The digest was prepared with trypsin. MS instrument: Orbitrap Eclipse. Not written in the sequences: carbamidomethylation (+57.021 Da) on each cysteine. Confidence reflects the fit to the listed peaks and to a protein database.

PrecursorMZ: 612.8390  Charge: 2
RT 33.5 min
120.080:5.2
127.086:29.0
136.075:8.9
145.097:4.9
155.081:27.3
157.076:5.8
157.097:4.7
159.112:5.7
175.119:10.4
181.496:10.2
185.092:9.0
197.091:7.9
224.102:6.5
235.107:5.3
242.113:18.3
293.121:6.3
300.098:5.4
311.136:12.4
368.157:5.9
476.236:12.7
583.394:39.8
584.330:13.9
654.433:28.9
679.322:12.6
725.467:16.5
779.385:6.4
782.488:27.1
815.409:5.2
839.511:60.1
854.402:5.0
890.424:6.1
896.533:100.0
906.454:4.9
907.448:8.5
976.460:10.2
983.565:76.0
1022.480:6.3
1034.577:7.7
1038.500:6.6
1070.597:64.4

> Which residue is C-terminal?
Residue: arginine (R).

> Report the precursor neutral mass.
1223.663 Da [(m/z − 1.00728) × 2].

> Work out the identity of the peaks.
175.119 [y1 +R], 583.394 [y5], 654.433 [y6 +A], 725.467 [y7 +A], 782.488 [y8 +G], 839.511 [y9 +G], 896.533 [y10 +G], 983.565 [y11 +S], 1070.597 [y12 +S], 584.330 [y13++ +P], 155.081 [b2 +GP], 242.113 [b3 +S], 224.102 [b3-H2O], 311.136 [b4-H2O], 368.157 [b5-H2O], 127.086 [a2], 157.097 [int PS-CO], 185.092 [int PS]

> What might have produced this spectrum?
GPSSGGGAAPVVLR (confidence 99%)

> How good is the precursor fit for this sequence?
The error is +1.0 ppm relative to the theoretical m/z of 612.8384.